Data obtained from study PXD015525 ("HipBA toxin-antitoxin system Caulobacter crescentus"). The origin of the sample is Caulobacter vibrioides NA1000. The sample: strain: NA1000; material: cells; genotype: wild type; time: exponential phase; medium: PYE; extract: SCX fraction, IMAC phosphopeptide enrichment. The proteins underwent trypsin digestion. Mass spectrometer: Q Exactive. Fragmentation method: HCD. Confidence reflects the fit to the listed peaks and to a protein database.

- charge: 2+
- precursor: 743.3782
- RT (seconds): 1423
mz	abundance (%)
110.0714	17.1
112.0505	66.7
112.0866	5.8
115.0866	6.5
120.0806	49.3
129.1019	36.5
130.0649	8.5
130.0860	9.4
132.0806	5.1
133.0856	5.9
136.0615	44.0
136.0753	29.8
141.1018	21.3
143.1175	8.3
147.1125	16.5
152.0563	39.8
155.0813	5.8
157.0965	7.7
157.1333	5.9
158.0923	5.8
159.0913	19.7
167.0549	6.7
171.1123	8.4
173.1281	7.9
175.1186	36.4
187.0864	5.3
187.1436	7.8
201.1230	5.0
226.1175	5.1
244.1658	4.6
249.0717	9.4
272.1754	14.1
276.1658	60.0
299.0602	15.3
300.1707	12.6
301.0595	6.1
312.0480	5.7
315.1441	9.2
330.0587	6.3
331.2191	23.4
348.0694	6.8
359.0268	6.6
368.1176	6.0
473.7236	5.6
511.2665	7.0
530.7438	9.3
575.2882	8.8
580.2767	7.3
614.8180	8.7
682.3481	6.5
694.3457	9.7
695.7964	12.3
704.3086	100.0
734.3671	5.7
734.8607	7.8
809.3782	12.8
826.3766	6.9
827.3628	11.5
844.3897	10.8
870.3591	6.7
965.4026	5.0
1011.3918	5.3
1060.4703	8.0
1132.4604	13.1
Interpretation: WAGLTLPGDEDRR
P(correct): 99%
PTMs: none
Molecular formula: C64H100N20O21
Calculated mass: 1484.7372 Da
Intensity explained: 18%
Backbone bonds with an ion: 6 of 12
Species: Caulobacter vibrioides
Observed mass: 1484.742 Da
Order not fixed by the main ion series: W1-A2, L4-L6, P7-D9, E10-D11
Fragment matches: 112.0866 R-NH3 immonium, 158.0923 y1-NH3, 159.0913 W immonium, 175.1186 y1, 315.1441 b3, 331.2191 y2, 511.2665 b5-H2O, 575.2882 y4, 614.8180 y11(2+), 734.3671 precursor-H2O(2+), 734.8607 precursor-NH3(2+), 826.3766 y7-H2O, 827.3628 y7-NH3, 844.3897 y7